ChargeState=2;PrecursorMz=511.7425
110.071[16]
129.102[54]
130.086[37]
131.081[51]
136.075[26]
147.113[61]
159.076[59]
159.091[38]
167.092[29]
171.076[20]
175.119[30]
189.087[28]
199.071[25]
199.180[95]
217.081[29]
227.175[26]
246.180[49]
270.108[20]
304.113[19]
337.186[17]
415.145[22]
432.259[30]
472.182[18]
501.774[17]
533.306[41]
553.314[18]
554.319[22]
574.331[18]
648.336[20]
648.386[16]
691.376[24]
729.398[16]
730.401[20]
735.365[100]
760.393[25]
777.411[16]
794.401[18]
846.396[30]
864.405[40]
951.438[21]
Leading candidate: ASESDTWVK
Probability: 0.99
Chemical formula: C44H67N11O17; Theoretical neutral mass: 1021.4716 Da; Mass error: -1.2 ppm; Explained intensity: 60%; Protein match: Ubiquitin-associated and SH3 domain-containing protein A (UBASH3A, P57075); Position in protein: 339-347; Organism: Homo sapiens; Measured neutral mass: 1021.470 Da
Marked peaks:
110.071[16] [none]
129.102[54] [y1-18]
130.086[37] [y1-17]
131.081[51] [a2]
136.075[26] [none]
147.113[61] [y1]
159.076[59] [b2]
159.091[38] [W immonium]
167.092[29] [none]
171.076[20] [none]
175.119[30] [none]
189.087[28] [internal-SE-28]
199.071[25] [internal-SE-18]
199.180[95] [none]
217.081[29] [internal-SE]
227.175[26] [none]
246.180[49] [y2]
270.108[20] [b3-18]
304.113[19] [internal-SES]
337.186[17] [none]
415.145[22] [none]
432.259[30] [y3]
472.182[18] [none]
501.774[17] [none]
533.306[41] [y4]
553.314[18] [none]
554.319[22] [none]
574.331[18] [none]
648.336[20] [y5]
648.386[16] [none]
691.376[24] [none]
729.398[16] [none]
730.401[20] [none]
735.365[100] [y6]
760.393[25] [none]
777.411[16] [none]
794.401[18] [none]
846.396[30] [y7-18]
864.405[40] [y7]
951.438[21] [y8]

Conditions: Organism of origin: Homo sapiens. Experimental condition: clinical group: histologically normal; time: adult; material: CD8+ T cells; extract: SDS-PAGE gel protein fractionation; method: gel fractionation, LTQ Orbitrap Elite; fraction: 12. Protease: trypsin. Fragmentation | HCD.